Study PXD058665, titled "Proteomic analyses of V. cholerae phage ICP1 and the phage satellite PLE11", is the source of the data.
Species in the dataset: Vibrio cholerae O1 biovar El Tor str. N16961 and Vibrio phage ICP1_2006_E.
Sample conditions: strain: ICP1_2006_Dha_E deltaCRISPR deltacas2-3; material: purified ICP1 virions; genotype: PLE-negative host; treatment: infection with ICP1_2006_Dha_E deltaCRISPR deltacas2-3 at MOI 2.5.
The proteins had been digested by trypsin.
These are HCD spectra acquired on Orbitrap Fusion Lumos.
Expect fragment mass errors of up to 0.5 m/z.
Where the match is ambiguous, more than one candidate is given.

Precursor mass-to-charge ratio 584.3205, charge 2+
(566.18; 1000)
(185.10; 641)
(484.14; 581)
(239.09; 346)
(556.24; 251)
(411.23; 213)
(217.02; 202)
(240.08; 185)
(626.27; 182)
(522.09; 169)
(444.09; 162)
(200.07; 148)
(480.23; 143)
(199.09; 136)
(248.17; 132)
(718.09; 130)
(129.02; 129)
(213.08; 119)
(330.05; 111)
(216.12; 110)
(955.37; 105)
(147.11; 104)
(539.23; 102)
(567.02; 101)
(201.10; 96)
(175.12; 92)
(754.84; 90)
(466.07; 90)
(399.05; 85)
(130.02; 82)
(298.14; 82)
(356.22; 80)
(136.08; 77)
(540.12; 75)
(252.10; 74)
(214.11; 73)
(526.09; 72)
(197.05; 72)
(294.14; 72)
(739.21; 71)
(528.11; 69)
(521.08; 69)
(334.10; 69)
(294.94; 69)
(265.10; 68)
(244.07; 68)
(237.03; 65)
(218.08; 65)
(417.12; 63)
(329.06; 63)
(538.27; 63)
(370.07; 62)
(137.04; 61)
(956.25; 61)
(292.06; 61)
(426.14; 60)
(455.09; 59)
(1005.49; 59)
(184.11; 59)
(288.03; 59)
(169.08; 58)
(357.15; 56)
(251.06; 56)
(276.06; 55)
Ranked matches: {"LVSELSQYTK": "high, 99%"}
Molecular formula: C52H86N12O18 | Bond coverage: 5 of 9 | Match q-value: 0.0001 | Protein match: Flagellar hook-associated protein 1 (VC_2191, Q9KQ16) | Location: 202-211 | Measured neutral mass: 1166.626 Da | Residues the ladder does not order: L1-V2, S3-L5, Q7-Y8
Identified fragments: {"129.02": "y1-H2O", "136.08": "immonium Y", "147.11": "y1", "185.10": "a2", "213.08": "b2", "248.17": "y2", "411.23": "y3 or b4-H2O", "539.23": "y4", "626.27": "y5", "955.37": "y8", "956.25": "y8 iso1"}